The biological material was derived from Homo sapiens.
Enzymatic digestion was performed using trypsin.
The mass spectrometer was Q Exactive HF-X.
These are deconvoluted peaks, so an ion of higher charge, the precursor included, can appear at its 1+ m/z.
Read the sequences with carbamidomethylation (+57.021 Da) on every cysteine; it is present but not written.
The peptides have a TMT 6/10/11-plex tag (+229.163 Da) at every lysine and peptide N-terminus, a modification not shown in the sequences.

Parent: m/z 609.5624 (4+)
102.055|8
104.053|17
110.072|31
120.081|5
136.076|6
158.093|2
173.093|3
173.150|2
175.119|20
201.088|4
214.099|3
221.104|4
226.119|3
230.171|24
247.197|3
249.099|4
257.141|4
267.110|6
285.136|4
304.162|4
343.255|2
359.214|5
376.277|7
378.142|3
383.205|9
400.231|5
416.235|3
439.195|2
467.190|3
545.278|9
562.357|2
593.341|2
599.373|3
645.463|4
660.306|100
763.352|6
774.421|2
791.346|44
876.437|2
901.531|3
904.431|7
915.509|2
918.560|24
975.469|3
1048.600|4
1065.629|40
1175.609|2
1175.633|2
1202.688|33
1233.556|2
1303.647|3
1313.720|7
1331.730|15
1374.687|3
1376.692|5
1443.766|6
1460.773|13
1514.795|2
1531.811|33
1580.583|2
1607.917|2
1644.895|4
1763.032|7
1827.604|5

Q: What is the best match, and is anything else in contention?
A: EGEDMIAEEHFGSEKIR (high)

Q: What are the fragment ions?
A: imm E at 102.06 | imm M at 104.05 | imm H at 110.07 | imm F at 120.08 | y1-NH3 at 158.09 | internal-AE-CO at 173.09 | y1 at 175.12 | internal-AE at 201.09 | cleaved tag at 230.17 | internal-EH-H2O at 249.10 | internal-HF-CO at 257.14 | internal-EH at 267.11 | internal-HF at 285.14 | b1 at 359.21 | b2 at 416.24 | internal-AEEH at 467.19 | b3 at 545.28 | y3 at 645.46 | b4 at 660.31 | a5 at 763.35 | b5 at 791.35 | a6 at 876.44 | y6-NH3 at 901.53 | b6 at 904.43 | y6 at 918.56 | b7 at 975.47 | y7-NH3 at 1048.60 | y7 at 1065.63 | y8 at 1202.69 | b9 at 1233.56 | y9-H2O at 1313.72 | y9 at 1331.73 | y10 at 1460.77 | y11-NH3 at 1514.80 | y11 at 1531.81 | y12 at 1644.90

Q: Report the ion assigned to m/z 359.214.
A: Peak at m/z 359.214, assigned b1: the first residue (E), charge 1+.

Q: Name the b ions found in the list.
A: b1, b2, b3, b4, b5, b6, b7 and b9.

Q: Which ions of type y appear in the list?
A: y1, y3, y6, y7, y8, y9, y10, y11 and y12.

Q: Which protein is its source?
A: Spectrin beta chain, non-erythrocytic 1 (SPTBN1, Q01082), residues 700 to 716.